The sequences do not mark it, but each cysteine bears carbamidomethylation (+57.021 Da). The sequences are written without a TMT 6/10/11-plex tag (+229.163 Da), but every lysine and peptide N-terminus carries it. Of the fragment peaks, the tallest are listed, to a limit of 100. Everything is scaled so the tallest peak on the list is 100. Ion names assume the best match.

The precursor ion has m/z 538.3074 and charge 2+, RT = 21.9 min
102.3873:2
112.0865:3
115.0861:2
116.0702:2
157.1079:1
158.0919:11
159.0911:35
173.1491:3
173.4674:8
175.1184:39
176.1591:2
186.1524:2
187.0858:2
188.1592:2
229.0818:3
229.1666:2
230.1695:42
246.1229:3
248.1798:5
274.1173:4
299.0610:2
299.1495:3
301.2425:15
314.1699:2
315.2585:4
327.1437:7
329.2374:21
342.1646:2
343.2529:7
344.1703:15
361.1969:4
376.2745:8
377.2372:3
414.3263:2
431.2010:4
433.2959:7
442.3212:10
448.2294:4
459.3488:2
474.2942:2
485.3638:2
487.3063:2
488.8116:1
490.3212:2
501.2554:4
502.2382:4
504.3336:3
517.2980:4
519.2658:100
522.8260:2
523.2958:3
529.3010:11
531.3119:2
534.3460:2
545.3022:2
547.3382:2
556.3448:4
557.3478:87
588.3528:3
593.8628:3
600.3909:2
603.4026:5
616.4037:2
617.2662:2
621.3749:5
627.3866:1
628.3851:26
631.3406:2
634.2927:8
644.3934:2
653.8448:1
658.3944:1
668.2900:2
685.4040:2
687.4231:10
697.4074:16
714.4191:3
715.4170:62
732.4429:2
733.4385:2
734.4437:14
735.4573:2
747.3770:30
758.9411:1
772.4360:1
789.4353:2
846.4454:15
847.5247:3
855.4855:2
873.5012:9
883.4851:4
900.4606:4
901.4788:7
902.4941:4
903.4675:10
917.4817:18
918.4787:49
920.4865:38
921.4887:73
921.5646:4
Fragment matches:
175.1184,y1 +R
361.1969,y2 +W
448.2294,y3 +S
519.2658,y4 +A
634.2927,y5 +D
747.3770,y6 +L
329.2374,b1 +V
442.3212,b2 +L
557.3478,b3 +D
628.3851,b4 +A
715.4170,b5 +S
157.1079,y1-H2O
158.0919,y1-NH3
344.1703,y2-NH3
431.2010,y3-NH3
501.2554,y4-H2O
502.2382,y4-NH3
617.2662,y5-NH3
697.4074,b5-H2O
883.4851,b6-H2O
301.2425,a1
414.3263,a2
600.3909,a4
687.4231,a5
529.3010,p-H2O 2+
246.1229,int. SW-CO
274.1173,int. SW
112.0865,imm R-NH3
159.0911,imm W
230.1695,intact tag
Peptide: VLDASWR
Match confidence: confident
PTMs: only the fixed ones
Elemental formula: C46[13C]4H79N12[15N]O13
Error: -2.1 ppm
Bonds covered: 6 of 6
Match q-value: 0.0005
Source protein: Mitochondrial aspartate-glutamate transporter AGC1 (CTHT_0052990, G0SDU1)
Protein positions: 312-318
Protein's organism: Chaetomium thermophilum
Measured neutral mass: 1074.600 Da
Order taken from the database: none

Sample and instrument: Sample origin: Thermochaetoides thermophila. The sample: strain: CGMCC 3.17990; material: mycelium; medium: CCM medium; time: 3 days growth; temperature: 30, 50 and 55 °C mixed in one TMT set; fraction: 11. Peptides were produced with trypsin as the protease. MS2 spectra: HCD, acquired on Q Exactive Plus.